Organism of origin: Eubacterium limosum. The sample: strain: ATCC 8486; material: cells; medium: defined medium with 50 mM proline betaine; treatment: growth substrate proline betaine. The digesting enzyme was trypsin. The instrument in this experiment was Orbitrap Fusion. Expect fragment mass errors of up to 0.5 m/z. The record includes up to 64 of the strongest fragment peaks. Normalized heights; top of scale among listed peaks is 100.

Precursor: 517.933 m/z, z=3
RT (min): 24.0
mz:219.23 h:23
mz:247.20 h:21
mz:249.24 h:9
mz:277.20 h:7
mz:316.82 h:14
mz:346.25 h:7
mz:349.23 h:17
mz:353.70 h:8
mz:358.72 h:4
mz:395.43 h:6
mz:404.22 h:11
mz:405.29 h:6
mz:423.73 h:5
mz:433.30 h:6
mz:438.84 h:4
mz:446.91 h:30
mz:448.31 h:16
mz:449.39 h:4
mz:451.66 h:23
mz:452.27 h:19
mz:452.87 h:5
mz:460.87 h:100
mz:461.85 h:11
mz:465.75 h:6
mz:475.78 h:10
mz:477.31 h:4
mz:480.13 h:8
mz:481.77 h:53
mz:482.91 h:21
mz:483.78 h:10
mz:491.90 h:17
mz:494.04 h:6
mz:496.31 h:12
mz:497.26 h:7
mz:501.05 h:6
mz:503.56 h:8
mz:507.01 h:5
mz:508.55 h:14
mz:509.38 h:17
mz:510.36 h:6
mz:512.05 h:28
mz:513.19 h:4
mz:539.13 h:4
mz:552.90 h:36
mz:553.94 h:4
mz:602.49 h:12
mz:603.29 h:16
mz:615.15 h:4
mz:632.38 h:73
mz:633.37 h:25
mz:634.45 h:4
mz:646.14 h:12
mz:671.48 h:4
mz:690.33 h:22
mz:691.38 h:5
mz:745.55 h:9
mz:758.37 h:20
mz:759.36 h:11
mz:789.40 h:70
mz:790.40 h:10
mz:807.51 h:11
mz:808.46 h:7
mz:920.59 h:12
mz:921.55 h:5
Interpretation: YRPEC[Carbamidomethyl]TILAVSDK, probability 0.99
Modifications: carbamidomethylation on C5; Theoretical neutral mass: 1550.7763 Da; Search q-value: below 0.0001; Precursor neutral mass: 1550.777 Da; Residues the ladder does not order: Y1-C5, L8-A9, D12-K13
Labelled peaks:
y3	349.23
y4	448.31
y6	632.38
y6++	316.82
y7	745.55
y8++	423.73
b5++	353.70
b6	807.51
b6++	404.22
b7	920.59
b7++	460.87
b9++	552.90
b10++	602.49
b11++	646.14
b6-H2O	789.40
prec-H2O+++	512.05
y4 13C	449.39
y6 13C	633.37
b6-H2O 13C	790.40
b6 13C	808.46
b7 13C	921.55